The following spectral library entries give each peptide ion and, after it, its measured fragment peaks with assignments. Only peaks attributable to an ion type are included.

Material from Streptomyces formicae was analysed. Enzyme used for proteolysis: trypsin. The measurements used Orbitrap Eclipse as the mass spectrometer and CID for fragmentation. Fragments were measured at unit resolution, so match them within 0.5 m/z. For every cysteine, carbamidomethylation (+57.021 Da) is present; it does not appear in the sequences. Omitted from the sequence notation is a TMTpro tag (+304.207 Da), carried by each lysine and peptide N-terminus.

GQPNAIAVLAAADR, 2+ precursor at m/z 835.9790
MZ 362.2 INT 0.10 b1
MZ 432.2 INT 0.05 y4
MZ 462.3 INT 0.10 a2
MZ 490.3 INT 0.42 b2
MZ 503.1 INT 0.07 y5
MZ 616.4 INT 0.12 y6
MZ 701.3 INT 0.03 b4
MZ 715.4 INT 0.06 y7
MZ 772.4 INT 0.10 b5
MZ 786.4 INT 0.18 y8
MZ 826.8 INT 0.10 p-H2O 2+
MZ 885.4 INT 0.13 b6
MZ 899.6 INT 0.07 y9
MZ 956.5 INT 0.11 b7
MZ 970.5 INT 0.02 y10
MZ 1055.6 INT 0.16 b8
MZ 1168.7 INT 0.13 b9
MZ 1181.6 INT 1.00 y12
MZ 1182.7 INT 0.15 y12 isotope
MZ 1239.7 INT 0.07 b10
MZ 1309.8 INT 0.09 y13
MZ 1496.7 INT 0.30 b13
MZ 1497.8 INT 0.08 b13 isotope
Reliability: 0.99